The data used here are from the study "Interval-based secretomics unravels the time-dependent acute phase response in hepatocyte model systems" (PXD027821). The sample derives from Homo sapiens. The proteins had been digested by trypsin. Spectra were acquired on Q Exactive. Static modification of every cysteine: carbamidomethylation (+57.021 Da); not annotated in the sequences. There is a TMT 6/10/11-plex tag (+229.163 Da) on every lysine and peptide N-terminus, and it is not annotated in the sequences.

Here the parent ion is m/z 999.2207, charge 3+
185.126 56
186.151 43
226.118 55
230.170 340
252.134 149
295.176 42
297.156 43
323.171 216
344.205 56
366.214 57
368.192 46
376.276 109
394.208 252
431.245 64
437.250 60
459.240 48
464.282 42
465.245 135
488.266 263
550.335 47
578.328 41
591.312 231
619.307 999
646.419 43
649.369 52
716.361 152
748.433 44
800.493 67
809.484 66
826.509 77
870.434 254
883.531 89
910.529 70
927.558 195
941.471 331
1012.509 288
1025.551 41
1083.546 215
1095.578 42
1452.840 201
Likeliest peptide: NSGMPPGAAAIAVLPVTLDTPM(ox)NRK (fairly high)
Modified residues: oxidation on M22
Elemental formula: C125[13C]8H225N33[15N]2O38S2
Cleavages seen: 10 of 24
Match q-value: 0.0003
Protein match: Dihydropteridine reductase (QDPR, P09417)
Position in protein: 168-192
Organism: Homo sapiens
Assignments: y(1) (376.28) | y(3) (646.42) | b(2) (431.25) | b(3) (488.27) | b(4) (619.31) | b(5) (716.36) | b(7) (870.43) | b(8) (941.47) | b(9) (1012.51) | b(10) (1083.55) | y(5)-CH4SO (826.51) | y(6)-CH4SO (927.56) | y(11)-CH4SO (1452.84) | a(4) (591.31) | internal-PGA (226.12) | internal-PPG (252.13) | internal-PGAA (297.16) | internal-PPGA (323.17) | internal-PGAAA (368.19) | internal-PPGAA (394.21) | internal-PPGAAA (465.25) | cleaved tag (230.17)